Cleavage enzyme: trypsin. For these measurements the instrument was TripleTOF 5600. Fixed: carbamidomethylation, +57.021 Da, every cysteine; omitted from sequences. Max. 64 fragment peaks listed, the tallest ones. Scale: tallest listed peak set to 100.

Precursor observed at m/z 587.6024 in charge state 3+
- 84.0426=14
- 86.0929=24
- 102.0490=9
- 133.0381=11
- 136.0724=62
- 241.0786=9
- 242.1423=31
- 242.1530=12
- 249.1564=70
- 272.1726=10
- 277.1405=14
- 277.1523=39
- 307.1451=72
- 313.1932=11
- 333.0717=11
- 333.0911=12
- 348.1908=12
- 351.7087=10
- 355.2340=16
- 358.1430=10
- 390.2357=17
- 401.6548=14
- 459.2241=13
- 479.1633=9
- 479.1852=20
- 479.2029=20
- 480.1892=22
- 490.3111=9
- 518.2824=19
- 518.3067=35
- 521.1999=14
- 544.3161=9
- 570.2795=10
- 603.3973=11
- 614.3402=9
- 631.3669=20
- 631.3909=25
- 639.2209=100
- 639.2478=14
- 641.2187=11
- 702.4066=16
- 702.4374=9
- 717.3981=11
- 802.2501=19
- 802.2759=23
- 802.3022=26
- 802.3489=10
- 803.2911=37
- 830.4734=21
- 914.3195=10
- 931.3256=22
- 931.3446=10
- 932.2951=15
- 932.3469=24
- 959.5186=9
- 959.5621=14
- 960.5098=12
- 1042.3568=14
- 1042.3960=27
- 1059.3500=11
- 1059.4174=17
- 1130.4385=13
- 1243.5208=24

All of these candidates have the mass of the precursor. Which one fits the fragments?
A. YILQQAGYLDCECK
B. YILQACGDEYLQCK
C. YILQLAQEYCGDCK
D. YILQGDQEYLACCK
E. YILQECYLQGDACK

Option: C; peptide: YILQLAQEYCGDCK. Count the b and y ions that match: 6 for A, 5 for B, 14 for C, 5 for D and 5 for E.

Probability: 0.99
Peak annotations:
639.2209 → y5
307.1451 → y2
249.1564 → a2
277.1523 → b2
518.3067 → b4
631.3909 → b5
1243.5208 → y10
802.2759 → y6
931.3256 → y7
830.4734 → b7
479.1852 → y4
390.2357 → b3
702.4066 → b6
355.2340 → internal-ILQ
1042.3568 → y8-NH3
521.1999 → y8-H2O 2+
1130.4385 → y9
914.3195 → y7-NH3
959.5186 → b8